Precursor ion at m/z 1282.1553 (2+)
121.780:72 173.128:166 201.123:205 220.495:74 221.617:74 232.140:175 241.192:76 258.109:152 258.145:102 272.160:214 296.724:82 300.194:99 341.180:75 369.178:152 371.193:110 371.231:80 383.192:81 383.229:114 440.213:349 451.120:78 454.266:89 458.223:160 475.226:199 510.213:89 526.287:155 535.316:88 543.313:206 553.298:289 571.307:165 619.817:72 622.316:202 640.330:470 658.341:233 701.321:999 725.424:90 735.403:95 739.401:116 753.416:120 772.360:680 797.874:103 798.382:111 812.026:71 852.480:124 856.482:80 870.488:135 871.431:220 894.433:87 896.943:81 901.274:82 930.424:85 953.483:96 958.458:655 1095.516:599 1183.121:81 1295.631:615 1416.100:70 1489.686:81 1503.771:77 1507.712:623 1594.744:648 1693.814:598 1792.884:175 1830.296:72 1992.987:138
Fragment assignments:
y2 +GR	232.140
y4 +NE	475.226
y6 +PE	701.321
y7 +A	772.360
y8 +V	871.431
y9 +S	958.458
y10 +H	1095.516
y12 +SI	1295.631
y14 +PD	1507.712
y15 +S	1594.744
y15^2+	797.874
y16 +V	1693.814
y17 +V	1792.884
y17^2+	896.943
y18^2+ +L	953.483
y19 +S	1992.987
b2 +SL	201.123
b3 +A	272.160
b5 +EG	458.223
b6 +L	571.307
b7 +S	658.341
b9 +LV	870.488
b4-H2O	383.192
b5-H2O	440.213
b6-H2O	553.298
b7-H2O	640.330
b8-H2O	753.416
b9-H2O	852.480
a2	173.128
a6	543.313
internal-AEG	258.109
internal-GLS	258.145
internal-SLV	300.194
internal-LAEG	371.193
internal-GLSL	371.231
internal-VVSP	383.229
y15^2+ iso1	798.382
First choice: SLAEGLSLVVSPDSIHSVAPENEGR (near certain)
Modified residues: none
Source protein: Transmembrane protein 43 (TMEM43, Q9BTV4)
Protein positions: 63-87
Species: Homo sapiens
Precursor neutral mass: 2562.296 Da
Order not fixed by the main ion series: S1-L2, E4-G5, P12-D13, S14-I15, P20-E21, N22-E23, G24-R25

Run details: In terms of species, the sample is from Homo sapiens. Sample details: clinical group: histologically normal; time: adult; material: lung; extract: basic reversed-phase peptide fractionation; method: basic reversed-phase fractionation, LTQ Orbitrap Velos; fraction: 14. Fragment ions were generated by HCD.